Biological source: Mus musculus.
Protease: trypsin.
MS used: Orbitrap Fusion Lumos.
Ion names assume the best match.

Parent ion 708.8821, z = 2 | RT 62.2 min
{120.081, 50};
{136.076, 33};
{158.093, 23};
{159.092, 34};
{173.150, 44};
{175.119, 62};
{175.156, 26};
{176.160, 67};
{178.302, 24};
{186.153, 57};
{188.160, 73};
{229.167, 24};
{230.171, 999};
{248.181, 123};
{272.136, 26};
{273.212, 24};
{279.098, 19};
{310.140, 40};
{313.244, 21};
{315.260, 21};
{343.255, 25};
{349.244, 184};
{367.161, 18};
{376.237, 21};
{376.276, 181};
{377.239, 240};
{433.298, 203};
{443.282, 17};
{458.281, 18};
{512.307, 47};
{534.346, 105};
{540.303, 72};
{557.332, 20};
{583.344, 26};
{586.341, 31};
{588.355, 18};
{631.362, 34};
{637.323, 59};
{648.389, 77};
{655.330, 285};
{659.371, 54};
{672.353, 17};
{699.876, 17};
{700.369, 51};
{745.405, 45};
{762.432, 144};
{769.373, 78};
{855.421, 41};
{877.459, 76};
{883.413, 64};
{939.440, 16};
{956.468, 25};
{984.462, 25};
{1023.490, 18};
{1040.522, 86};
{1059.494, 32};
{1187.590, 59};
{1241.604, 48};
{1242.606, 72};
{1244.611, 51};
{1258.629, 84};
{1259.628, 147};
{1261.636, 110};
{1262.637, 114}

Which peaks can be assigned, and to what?
120.08 = immonium F, 136.08 = immonium Y, 230.17 = cleaved tag, 279.10 = int(YD), 349.24 = a1, 376.28 = y1, 377.24 = b1, 433.30 = y2, 512.31 = a2, 534.35 = y3, 540.30 = b2, 631.36 = y4-NH3, 637.32 = b3-H2O, 648.39 = y4, 655.33 = b3, 699.88 = precursor-H2O²⁺, 700.37 = precursor-NH3²⁺, 745.41 = y5-NH3, 762.43 = y5, 769.37 = b4, 855.42 = a5, 877.46 = y6, 883.41 = b5, 956.47 = a6, 984.46 = b6, 1040.52 = y7

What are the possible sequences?
(+229.16)-FYDNNTGK(+229.16)
Confidence in the match: confident

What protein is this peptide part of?
Striatin (Strn, O55106), residues 690 to 697.

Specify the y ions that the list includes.
y1, y2, y3, y4, y5, y6 and y7.

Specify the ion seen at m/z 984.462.
The peak at m/z 984.462 comes from b6, that is, the first 6 residues (FYDNNT), charge 1+.